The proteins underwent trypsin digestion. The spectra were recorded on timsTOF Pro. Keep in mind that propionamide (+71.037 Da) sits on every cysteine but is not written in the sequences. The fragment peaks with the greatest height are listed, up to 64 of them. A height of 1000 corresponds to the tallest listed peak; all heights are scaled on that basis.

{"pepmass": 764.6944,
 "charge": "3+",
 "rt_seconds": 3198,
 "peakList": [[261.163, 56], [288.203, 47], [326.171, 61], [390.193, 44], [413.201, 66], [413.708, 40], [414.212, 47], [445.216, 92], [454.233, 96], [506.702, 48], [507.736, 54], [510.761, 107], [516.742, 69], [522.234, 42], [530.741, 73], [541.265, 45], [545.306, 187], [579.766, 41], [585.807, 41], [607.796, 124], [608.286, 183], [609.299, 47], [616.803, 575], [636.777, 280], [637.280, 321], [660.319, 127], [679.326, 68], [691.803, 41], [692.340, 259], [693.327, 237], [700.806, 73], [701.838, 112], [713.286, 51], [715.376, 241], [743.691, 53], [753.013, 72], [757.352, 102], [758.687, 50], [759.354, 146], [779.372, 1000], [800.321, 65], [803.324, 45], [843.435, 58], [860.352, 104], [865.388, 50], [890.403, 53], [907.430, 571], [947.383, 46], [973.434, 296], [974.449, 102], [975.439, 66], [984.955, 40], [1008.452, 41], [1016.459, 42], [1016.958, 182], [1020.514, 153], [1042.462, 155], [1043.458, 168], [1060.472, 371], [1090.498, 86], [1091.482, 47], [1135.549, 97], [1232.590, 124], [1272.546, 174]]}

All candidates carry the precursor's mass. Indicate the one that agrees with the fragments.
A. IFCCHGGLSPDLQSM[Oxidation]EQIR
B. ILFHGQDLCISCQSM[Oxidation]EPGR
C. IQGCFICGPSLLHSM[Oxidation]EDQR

The answer is A.

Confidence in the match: 0.99
Fragment matches: b2 261.163, y2 288.203, internal PDL 326.171, y6++ 390.193, internal LSPD 413.201, y7-H2O++ 445.216, internal PDLQ 454.233, y8++ 510.761, b9++ 530.741, internal PDLQS 541.265, y4 545.306, y10-H2O++ 607.796, y10-NH3++ 608.286, y10++ 616.803, b11++ 636.777, b11++ M+1 637.280, y11++ 660.319, y5 692.340, b12++ 693.327, y6-CH4SO 715.376, b13++ 757.352, prec-H2O+++ 758.687, y6 779.372, b6 803.324, y7-CH4SO 843.435, b7 860.352, b15-H2O++ 865.388, y7-NH3 890.403, y7 907.430, b8 973.434, y17++ 1016.459, y8 1020.514, b9-H2O 1042.462, b9-H2O M+1 1043.458, b9 1060.472, y9 1135.549, y10 1232.590, b11 1272.546